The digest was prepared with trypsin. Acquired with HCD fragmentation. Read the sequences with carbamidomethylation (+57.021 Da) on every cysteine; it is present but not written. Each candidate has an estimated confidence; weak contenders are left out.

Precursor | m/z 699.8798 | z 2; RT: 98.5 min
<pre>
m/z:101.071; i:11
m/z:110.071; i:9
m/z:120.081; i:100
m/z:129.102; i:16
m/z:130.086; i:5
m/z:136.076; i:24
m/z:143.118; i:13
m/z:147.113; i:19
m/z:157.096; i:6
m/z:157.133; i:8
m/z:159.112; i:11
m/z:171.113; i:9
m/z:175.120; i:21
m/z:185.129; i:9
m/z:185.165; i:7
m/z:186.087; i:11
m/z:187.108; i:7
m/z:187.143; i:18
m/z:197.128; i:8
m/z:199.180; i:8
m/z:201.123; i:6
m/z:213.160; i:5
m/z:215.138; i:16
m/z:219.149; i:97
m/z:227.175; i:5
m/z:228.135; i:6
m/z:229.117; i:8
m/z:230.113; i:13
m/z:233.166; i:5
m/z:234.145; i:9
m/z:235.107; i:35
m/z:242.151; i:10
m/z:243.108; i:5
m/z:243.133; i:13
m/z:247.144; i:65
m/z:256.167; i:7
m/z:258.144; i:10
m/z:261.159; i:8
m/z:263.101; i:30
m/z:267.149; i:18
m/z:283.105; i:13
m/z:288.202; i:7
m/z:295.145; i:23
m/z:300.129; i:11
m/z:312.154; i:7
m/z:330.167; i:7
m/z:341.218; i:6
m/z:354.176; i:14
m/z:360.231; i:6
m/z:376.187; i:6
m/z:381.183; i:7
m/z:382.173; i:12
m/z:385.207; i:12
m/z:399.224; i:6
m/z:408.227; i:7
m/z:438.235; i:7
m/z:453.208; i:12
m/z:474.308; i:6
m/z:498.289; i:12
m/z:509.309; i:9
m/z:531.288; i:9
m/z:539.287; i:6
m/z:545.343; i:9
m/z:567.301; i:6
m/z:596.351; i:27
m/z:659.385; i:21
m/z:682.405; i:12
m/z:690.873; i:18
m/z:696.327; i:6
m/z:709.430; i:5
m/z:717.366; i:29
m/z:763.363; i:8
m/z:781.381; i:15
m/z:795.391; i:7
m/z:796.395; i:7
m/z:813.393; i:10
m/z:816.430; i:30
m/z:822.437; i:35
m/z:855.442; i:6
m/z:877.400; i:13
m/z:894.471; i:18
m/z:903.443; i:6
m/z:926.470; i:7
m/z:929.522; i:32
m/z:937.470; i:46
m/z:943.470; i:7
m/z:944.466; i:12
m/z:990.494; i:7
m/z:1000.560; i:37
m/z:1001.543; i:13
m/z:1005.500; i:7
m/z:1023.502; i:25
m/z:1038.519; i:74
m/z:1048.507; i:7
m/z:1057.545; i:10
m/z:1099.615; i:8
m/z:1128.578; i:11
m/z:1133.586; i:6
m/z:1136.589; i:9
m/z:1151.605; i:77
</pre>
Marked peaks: 175.120 [y1+] | 288.202 [y2+] | 531.288 [y4+] | 717.366 [y5+] | 816.430 [y6+] | 929.522 [y7+] | 1000.560 [y8+] | 1099.615 [y9+] | 186.087 [b2+] | 300.129 [b3+] | 283.105 [b3-NH3+] | 381.183 [b4-H2O+] | 382.173 [b4-NH3+] | 453.208 [b5-NH3+] | 101.071 [a1+] | 690.873 [prec-H2O++]
Leading candidate: QGNVALVWENLR, probability 99%
Modifications: none; Chemical formula: C62H99N19O18; Calculated monoisotopic mass: 1397.7415 Da; Mass error: +2.5 ppm; Intensity explained: 17%; Bonds covered: 9 of 11; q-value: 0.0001; Precursor neutral mass: 1397.745 Da
Probable second peptide in the scan: DFIELNQTGFSK, 2+, precursor 699.85. Ions: 147.113 [y1+] | 234.145 [y2+] | 263.101 [b2+] | 376.187 [b3+] | 438.235 [y4+] | 781.381 [y7+] | 894.471 [y8+] | 1023.502 [y9+] | 1136.589 [y10+]